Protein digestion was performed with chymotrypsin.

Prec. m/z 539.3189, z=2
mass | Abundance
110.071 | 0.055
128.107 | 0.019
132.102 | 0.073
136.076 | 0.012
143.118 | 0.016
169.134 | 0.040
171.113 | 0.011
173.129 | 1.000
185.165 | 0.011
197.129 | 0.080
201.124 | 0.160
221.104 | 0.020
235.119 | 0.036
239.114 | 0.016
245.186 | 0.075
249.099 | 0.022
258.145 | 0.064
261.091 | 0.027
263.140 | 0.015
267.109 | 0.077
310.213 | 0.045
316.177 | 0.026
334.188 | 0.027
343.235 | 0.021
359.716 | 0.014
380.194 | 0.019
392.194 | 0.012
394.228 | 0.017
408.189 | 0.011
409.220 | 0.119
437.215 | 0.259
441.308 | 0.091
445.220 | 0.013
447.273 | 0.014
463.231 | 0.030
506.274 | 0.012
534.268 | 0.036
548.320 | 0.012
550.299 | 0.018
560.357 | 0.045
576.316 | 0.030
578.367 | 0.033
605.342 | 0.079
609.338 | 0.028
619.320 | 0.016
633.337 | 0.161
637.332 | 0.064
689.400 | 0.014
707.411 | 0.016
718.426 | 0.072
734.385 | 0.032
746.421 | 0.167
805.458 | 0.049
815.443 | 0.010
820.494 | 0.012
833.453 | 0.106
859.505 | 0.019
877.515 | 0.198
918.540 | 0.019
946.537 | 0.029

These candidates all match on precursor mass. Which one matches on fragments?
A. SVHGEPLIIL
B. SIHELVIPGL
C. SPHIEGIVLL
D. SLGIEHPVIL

D, that is, SLGIEHPVIL.

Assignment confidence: 99%
Fragment assignments:
110.071,imm H
132.102,y1
143.118,internal LG-CO
169.134,internal PV-CO
171.113,internal LG
173.129,a2
197.129,internal PV
201.124,b2
235.119,internal HP
239.114,internal EH-CO
245.186,y2
249.099,internal EH-H2O
258.145,b3
267.109,internal EH
310.213,internal PVI
334.188,internal HPV
380.194,internal IEH
437.215,internal GIEH
441.308,y4
447.273,internal HPVI
463.231,internal EHPV
578.367,y5
609.338,a6
619.320,b6-H2O
637.332,b6
689.400,y6-H2O
707.411,y6
734.385,b7
805.458,a8
815.443,b8-H2O
820.494,y7
833.453,b8
859.505,y8-H2O
877.515,y8
918.540,a9
946.537,b9